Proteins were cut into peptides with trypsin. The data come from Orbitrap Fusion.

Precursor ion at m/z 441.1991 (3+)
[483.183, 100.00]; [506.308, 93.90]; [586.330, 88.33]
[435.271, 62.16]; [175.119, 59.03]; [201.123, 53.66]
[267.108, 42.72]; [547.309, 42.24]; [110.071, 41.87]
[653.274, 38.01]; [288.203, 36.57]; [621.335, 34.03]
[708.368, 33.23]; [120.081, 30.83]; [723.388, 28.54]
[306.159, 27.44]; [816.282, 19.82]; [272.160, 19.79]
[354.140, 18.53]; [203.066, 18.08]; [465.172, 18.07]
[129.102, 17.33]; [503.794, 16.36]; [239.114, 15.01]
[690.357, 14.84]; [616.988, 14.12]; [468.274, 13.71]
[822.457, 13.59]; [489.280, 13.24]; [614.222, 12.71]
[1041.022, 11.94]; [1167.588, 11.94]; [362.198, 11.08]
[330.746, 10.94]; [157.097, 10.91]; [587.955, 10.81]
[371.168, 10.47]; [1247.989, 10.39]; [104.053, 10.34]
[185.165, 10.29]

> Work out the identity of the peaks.
175.119,y(1)
288.203,y(2)
435.271,y(3)
506.308,y(4)
621.335,y(5)
708.368,y(6)
267.108,b(2)
354.140,b(3)
483.183,b(4)
614.222,b(5)
816.282,b(7)
489.280,y(4)-NH3
690.357,y(6)-H2O
465.172,b(4)-H2O
239.114,a(2)
203.066,int(SD)
104.053,immonium M
110.071,immonium H
120.081,immonium F

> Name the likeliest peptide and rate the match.
HESEMSDAFIR
Reliability: almost certain, 99%

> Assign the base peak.
At m/z 483.183 the ion is b(4), which denotes the first 4 residues (HESE), charge 1+.

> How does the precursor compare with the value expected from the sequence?
Calc. m/z 441.1996, error -1.0 ppm.

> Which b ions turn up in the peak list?
b2, b3, b4, b5 and b7.